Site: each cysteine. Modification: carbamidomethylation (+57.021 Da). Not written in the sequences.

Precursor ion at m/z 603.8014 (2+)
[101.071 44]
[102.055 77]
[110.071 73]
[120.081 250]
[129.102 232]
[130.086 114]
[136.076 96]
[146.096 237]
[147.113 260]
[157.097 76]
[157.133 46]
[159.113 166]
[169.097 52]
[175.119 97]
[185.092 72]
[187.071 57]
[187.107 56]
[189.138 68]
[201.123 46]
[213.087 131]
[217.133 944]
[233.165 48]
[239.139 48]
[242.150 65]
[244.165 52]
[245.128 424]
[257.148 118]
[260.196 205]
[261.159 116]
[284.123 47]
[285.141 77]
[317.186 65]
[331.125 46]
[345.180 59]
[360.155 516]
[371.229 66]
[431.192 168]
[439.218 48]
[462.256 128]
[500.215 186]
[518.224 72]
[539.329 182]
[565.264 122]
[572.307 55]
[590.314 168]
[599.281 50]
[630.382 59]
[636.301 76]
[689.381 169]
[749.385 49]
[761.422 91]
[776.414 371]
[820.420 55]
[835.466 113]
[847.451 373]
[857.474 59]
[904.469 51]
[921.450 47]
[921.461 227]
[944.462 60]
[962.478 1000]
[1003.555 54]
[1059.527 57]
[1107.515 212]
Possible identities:
1) (+26.02)-FADASVQSDIK (prob. 80%)
Measured neutral mass: 1205.588 Da
Peak annotations:
m/z 962.478: y9
m/z 217.133: a2
m/z 360.155: b3
m/z 245.128: b2
m/z 847.451: y8
m/z 776.414: y7
m/z 147.113: y1
m/z 120.081: Imm-F
m/z 146.096: a1
m/z 129.102: y1-H2O
m/z 260.196: y2
m/z 500.215: b5-H2O
m/z 689.381: y6
m/z 590.314: y5
m/z 431.192: b4
m/z 159.113: int. SV-CO
m/z 462.256: y4
m/z 130.086: y1-NH3
m/z 518.224: b5
m/z 944.462: y9-H2O
m/z 187.071: int. AD
m/z 187.107: int. SV
m/z 572.307: y5-H2O
m/z 169.097: int. SV-H2O
m/z 599.281: b6-H2O
m/z 331.125: int. QSD
m/z 101.071: Imm-Q

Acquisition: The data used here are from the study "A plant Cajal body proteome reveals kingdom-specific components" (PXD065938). Derived from Nicotiana benthamiana. Experimental condition: material: leaf nuclear fractions and isolated Cajal bodies; extract: fluorescence-activated sorted nuclei and particles, crosslink reversed; method: label-free, Orbitrap Exploris 480, top20 HCD; pooled peak list. Digested with trypsin. Where isotope peaks gave a fragment's charge, it was converted to its singly charged m/z.